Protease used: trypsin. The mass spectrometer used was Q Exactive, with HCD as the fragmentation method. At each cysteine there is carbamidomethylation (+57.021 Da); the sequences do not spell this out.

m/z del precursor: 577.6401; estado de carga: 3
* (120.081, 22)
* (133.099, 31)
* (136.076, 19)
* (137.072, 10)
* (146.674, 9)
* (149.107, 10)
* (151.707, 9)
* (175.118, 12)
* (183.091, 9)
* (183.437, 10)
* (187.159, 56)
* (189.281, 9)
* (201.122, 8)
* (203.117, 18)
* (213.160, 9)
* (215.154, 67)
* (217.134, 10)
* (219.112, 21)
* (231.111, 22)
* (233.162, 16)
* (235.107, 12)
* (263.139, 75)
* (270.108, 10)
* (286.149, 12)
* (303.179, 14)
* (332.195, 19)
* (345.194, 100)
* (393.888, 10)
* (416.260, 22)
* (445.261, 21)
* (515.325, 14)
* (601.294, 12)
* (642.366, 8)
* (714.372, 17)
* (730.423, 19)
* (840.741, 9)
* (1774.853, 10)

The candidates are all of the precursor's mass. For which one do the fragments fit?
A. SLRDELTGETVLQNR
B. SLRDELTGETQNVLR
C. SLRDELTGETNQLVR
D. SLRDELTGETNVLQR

Answer: D
Matched b and y ions per candidate: 5 for A, 5 for B, 6 for C and 8 for D.

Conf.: high, 99%
Ion assignments: 175.118 [y1], 303.179 [y2], 416.260 [y3], 515.325 [y4], 730.423 [y6], 201.122 [b2], 601.294 [b5], 714.372 [b6], 286.149 [y2-NH3]